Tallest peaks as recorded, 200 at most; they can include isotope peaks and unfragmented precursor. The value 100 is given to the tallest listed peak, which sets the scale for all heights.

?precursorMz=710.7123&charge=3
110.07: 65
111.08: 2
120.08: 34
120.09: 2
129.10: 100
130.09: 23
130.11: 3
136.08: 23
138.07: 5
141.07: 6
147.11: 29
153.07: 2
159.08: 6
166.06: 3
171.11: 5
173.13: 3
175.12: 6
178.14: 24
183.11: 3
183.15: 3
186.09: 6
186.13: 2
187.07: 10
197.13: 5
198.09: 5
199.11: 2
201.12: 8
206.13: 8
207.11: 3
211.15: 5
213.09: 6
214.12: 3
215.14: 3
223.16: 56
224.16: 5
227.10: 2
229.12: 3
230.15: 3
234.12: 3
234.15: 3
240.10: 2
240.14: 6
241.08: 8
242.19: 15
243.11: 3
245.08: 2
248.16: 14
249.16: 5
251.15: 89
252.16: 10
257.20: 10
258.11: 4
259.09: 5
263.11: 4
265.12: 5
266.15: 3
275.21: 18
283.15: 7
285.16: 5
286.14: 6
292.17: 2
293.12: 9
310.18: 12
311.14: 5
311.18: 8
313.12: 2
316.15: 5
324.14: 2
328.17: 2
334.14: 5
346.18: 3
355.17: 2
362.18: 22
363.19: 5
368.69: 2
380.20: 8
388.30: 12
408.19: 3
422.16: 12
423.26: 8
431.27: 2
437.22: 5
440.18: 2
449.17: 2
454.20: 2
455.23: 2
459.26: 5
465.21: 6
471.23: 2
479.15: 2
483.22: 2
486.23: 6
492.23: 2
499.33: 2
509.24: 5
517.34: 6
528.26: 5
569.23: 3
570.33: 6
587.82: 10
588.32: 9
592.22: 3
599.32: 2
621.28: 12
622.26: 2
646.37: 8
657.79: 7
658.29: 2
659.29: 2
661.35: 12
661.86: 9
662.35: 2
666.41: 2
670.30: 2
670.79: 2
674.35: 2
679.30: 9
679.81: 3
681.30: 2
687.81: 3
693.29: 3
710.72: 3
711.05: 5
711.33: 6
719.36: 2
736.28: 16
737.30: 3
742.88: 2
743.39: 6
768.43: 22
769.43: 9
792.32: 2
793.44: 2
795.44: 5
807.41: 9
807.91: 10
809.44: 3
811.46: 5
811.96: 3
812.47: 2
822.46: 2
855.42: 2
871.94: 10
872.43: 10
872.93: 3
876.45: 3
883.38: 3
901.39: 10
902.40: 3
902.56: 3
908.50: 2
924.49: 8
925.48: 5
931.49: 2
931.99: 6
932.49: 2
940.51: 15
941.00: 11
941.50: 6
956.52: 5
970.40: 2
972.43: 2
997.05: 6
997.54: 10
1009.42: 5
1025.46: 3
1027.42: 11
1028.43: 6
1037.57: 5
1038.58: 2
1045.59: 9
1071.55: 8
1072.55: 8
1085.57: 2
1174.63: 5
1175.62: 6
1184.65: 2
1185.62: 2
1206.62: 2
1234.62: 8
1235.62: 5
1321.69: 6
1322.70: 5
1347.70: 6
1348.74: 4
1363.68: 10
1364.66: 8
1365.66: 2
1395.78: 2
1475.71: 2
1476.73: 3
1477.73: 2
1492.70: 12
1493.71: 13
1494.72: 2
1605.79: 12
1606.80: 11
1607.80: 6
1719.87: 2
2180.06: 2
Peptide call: HLEEARPLVEFYEEIKK 90%
Modifications: none
Molecular formula: C98H152N24O29
Theoretical neutral mass: 2129.1157 Da
Mass error: -0.3 ppm
Backbone bonds with an ion: 14 of 16
Species: Homo sapiens
Neutral mass: 2129.115 Da
Stretches of unproven order: A5-R6, P7-L8
Annotation: 110.07 imm H; 111.08 imm H iso1; 120.08 imm F; 129.10 y(1)-H2O; 130.09 y(1)-NH3; 130.11 y(1)-H2O iso1; 136.08 imm Y; 147.11 y(1); 183.15 internal PL-CO; 201.12 internal VE-CO; 211.15 internal PL; 223.16 a(2); 224.16 a(2) iso1; 229.12 internal VE; 241.08 internal EE-H2O; 242.19 internal IK; 251.15 b(2); 252.16 b(2) iso1; 257.20 y(2)-H2O; 259.09 internal EE; 265.12 internal YE-CO; 275.21 y(2); 283.15 internal FY-CO; 293.12 internal YE; 311.14 internal FY; 362.18 b(3)-H2O; 363.19 b(3)-H2O iso1; 368.69 b(6)²⁺; 380.20 b(3); 388.30 y(3); 422.16 internal YEE; 440.18 internal EFY; 486.23 internal EEAR; 499.33 y(4)-H2O; 509.24 b(4); 517.34 y(4); 569.23 internal EFYE; 587.82 b(10)²⁺; 588.32 b(10)²⁺ iso1; 646.37 y(5); 661.35 b(11)²⁺; 661.86 b(11)²⁺ iso1; 662.35 b(11)²⁺ iso2; 710.72 p³⁺; 711.05 p³⁺ iso1; 742.88 b(12)²⁺; 807.41 b(13)²⁺; 807.91 b(13)²⁺ iso1; 809.44 y(6); 811.46 y(13)²⁺; 811.96 y(13)²⁺ iso1; 871.94 b(14)²⁺; 931.49 y(15)-H2O²⁺; 931.99 y(15)-NH3²⁺; 932.49 y(15)-NH3²⁺ iso1; 940.51 y(15)²⁺; 941.00 y(15)²⁺ iso1; 941.50 y(15)²⁺ iso2; 956.52 y(7); 997.05 y(16)²⁺; 997.54 y(16)²⁺ iso1; 1045.59 b(9); 1085.57 y(8); 1174.63 b(10); 1184.65 y(9); 1321.69 b(11); 1322.70 b(11) iso1

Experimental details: The biological source of the sample is Homo sapiens. These are HCD spectra.